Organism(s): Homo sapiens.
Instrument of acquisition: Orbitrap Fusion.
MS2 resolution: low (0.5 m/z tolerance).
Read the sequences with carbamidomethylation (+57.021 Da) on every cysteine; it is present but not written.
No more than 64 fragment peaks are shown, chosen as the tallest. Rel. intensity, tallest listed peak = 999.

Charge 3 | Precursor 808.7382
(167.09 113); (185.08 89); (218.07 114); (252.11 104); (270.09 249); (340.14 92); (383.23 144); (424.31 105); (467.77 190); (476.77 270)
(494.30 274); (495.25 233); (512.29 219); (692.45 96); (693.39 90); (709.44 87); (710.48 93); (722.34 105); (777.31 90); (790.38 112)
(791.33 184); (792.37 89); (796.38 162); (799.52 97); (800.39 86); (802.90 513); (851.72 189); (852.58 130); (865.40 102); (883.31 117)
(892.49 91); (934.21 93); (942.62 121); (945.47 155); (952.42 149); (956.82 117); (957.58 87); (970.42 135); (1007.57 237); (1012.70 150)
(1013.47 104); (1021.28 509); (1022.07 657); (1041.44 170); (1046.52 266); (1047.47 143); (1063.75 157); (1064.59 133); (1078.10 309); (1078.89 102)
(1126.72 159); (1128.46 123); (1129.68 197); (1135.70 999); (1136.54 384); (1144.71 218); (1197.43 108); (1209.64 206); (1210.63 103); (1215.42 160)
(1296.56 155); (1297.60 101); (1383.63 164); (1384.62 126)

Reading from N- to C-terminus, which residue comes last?
K, that is, lysine.

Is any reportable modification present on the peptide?
Yes, it bears a heavy SILAC label on R1, a heavy SILAC label on R17 and a heavy SILAC label on K23.

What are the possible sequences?
R(+10.01)PPSSSSSSSASSYTGR(+10.01)PIELDK(+8.01) (99%)

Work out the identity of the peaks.
252.11: y2-H2O | 270.09: y2 | 383.23: y3 | 512.29: y4 or b11-H2O 2+ | 692.45: y12 2+ | 709.44: b7 | 722.34: y6 | 796.38: b8 | 802.90: prec-H2O 3+ | 851.72: b17 2+ | 865.40: b9-H2O | 883.31: b9 | 945.47: y8 | 952.42: b10-H2O | 956.82: b19 2+ | 970.42: b10 | 1021.28: b20 2+ | 1041.44: b11 | 1046.52: y9 | 1047.47: y9 isotope | 1078.10: b21 2+ | 1126.72: b22-H2O 2+ | 1128.46: b12 | 1129.68: y22 2+ | 1135.70: b22 2+ | 1209.64: y10 | 1210.63: y10 isotope | 1215.42: b13 | 1296.56: y11 | 1297.60: y11 isotope | 1383.63: y12 | 1384.62: y12 isotope

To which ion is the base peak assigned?
The signal at m/z 1135.70 is annotated b22 2+: the first 22 residues (RPPSSSSSSSASSYTGRPIELD), charge 2+.